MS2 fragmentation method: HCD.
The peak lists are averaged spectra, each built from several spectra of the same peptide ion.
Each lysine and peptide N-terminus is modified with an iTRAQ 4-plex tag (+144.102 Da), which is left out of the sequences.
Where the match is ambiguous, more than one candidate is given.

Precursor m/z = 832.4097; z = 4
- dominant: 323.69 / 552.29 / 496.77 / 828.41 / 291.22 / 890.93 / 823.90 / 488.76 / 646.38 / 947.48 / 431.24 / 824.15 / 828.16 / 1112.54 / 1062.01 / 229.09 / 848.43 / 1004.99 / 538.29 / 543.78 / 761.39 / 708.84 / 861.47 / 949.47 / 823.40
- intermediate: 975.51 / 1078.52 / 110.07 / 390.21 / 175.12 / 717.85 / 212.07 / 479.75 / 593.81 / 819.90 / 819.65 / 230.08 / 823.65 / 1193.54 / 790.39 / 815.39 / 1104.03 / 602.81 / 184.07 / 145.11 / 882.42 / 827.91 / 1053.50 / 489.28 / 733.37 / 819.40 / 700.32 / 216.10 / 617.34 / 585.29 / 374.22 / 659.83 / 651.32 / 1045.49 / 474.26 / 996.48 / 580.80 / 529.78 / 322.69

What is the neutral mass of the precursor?
3325.610 Da, calculated as (m/z − 1.00728) × 4.

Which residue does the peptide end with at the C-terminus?
R (arginine).

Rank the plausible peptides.
KNDTNNQTNDLNSNKDETSGSQVTNR, very strong

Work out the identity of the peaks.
{"145.11": "intact tag", "175.12": "y1", "216.10": "TN internal", "229.09": "NN internal", "230.08": "ND internal", "323.69": "b3^2", "374.22": "b4^2", "390.21": "y3", "431.24": "b5^2", "479.75": "b6-17^2", "489.28": "y4", "543.78": "b7-17^2", "552.29": "b7^2", "593.81": "b8-18^2", "602.81": "b8^2", "617.34": "y5", "646.38": "b3", "651.32": "b9-17^2", "659.83": "b9^2", "708.84": "b10-17^2", "733.37": "y12^2", "761.39": "y7", "790.39": "y13^2", "827.91": "p-18^4", "828.16": "p-17^4", "828.41": "p-17^4 M+1", "848.43": "y8", "861.47": "b5", "882.42": "y15-17^2", "890.93": "y15^2", "947.48": "y16^2", "949.47": "y9", "975.51": "b6", "996.48": "y17-17^2", "1004.99": "y17^2", "1053.50": "y18-17^2", "1062.01": "y18^2", "1078.52": "y10", "1104.03": "y19-17^2", "1112.54": "y19^2", "1193.54": "y11"}

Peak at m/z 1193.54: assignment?
The signal at m/z 1193.54 is annotated y11: the last 11 residues (DETSGSQVTNR), charge 1+.

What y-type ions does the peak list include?
y1, y3, y4, y5, y7, y8, y9, y10, y11, y12, y13, y15, y16, y17, y18 and y19.

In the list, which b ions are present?
b3, b4, b5, b6, b7, b8 and b9.